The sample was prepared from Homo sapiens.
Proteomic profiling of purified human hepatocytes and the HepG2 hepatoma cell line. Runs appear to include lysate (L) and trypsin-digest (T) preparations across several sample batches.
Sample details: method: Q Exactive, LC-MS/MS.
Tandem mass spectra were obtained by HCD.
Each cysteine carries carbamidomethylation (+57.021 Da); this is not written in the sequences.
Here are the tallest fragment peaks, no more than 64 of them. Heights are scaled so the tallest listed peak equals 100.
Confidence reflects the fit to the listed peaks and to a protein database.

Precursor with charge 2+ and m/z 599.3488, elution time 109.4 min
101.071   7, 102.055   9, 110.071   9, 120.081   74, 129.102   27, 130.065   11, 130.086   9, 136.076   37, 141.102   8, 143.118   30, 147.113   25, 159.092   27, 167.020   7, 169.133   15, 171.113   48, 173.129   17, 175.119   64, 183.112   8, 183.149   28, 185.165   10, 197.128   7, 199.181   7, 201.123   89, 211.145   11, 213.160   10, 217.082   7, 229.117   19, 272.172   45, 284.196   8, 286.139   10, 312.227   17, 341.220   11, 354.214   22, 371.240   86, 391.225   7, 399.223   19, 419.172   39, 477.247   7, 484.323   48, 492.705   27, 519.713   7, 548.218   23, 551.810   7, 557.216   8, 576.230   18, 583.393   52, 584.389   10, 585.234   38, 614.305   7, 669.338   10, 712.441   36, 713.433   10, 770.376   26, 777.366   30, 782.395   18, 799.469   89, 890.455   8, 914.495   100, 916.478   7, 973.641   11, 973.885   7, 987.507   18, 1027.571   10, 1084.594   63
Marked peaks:
y(8): 914.495
y(7): 799.469
int. LD-CO: 201.123
y(3): 371.240
y(1): 175.119
y(10): 1084.594
y(5): 583.393
b(2): 171.113
y(4): 484.323
y(6): 712.441
a(2): 143.118
int. LP-CO: 183.149
y(3)-NH3: 354.214
int. LD: 229.117
b(4): 399.223
int. PV-CO: 169.133
int. LP: 211.145
y(9): 1027.571
int. VL: 213.160
int. VL-CO: 185.165
int. GLD: 286.139
imm(E): 102.055
b(3): 284.196
int. PV: 197.128
int. SE: 217.082
Best match: LGLDSEVLPVR
Confidence: 99%
Chemical formula: C53H92N14O17 | Protein's organism: Homo sapiens | Neutral mass: 1196.683 Da